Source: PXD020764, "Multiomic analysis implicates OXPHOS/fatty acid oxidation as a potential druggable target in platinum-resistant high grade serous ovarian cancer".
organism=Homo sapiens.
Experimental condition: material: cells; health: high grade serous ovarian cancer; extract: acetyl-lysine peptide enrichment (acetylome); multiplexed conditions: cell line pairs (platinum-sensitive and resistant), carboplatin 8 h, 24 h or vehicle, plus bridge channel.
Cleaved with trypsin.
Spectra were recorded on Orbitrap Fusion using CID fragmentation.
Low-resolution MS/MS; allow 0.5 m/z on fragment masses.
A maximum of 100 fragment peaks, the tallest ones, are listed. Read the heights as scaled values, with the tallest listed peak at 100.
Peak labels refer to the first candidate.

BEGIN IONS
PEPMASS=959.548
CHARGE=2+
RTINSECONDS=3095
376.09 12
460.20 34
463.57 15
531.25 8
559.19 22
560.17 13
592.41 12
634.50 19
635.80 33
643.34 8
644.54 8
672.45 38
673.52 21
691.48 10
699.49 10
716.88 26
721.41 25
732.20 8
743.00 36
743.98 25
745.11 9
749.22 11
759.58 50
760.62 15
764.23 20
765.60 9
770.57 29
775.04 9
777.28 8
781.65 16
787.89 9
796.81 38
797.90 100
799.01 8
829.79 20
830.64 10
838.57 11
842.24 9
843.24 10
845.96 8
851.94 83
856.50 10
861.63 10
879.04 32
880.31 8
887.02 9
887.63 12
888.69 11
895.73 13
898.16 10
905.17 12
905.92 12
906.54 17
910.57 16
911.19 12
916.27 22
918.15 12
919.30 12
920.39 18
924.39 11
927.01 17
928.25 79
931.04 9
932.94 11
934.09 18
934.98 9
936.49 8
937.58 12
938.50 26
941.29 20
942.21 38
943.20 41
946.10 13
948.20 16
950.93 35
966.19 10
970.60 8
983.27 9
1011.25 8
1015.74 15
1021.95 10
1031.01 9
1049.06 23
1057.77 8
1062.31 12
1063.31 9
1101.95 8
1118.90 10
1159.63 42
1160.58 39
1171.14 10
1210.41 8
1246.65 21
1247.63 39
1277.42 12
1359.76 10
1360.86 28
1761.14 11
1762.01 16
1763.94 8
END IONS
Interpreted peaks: y1 = 376.09, y3 = 592.41, y4 = 691.48, y5 = 861.63, y8 = 1159.63, y9 = 1246.65, y10 = 1359.76, b2 = 460.20, b3 = 559.19, b4 = 672.45, b5 = 759.58, b6 = 856.50, b7 = 970.60, b9-NH3 = 1210.41, a3 = 531.25, a4 = 644.54, precursor-H2O++ = 950.93, b4 13C = 673.52, b5 13C = 760.62, y8 13C = 1160.58
Best match: (tmt)-TEVLSPNSK(ac)VESK(tmt)
Match confidence: secure, 99%
Elemental formula: C78[13C]8H146N18[15N]2O28
Monoisotopic mass: 1917.0825 Da
Share of listed intensity explained: 22%
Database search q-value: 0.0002
Protein: Histone-lysine N-methyltransferase 2C (KMT2C, Q8NEZ4)
Location: 2824-2836
Taxon: Homo sapiens